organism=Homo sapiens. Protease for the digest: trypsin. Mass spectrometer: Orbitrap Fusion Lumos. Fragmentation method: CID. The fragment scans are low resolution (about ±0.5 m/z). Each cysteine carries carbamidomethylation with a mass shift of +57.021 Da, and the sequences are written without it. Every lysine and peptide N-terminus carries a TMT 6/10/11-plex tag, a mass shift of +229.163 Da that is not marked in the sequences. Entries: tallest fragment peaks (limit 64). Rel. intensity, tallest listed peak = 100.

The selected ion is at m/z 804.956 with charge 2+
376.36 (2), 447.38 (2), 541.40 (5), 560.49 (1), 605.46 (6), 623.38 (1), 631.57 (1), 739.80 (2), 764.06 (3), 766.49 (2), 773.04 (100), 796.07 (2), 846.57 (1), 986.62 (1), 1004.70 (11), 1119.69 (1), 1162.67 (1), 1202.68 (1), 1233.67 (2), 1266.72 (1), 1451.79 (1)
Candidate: LM(ox)DGTSQALAK
Match confidence: 99%
Chemical formula: C63[13C]8H123N15[15N]2O22S
Explained intensity: 20%
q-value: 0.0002
Observed mass: 1607.897 Da
Order taken from the database: L1-D3, G4-Q7
Peak identities:
  376.36 y1
  447.38 y2
  560.49 y3
  605.46 b3
  631.57 y4
  796.07 prec-H2O^2
  986.62 y8-H2O
  1004.70 y8
  1162.67 b9
  1233.67 b10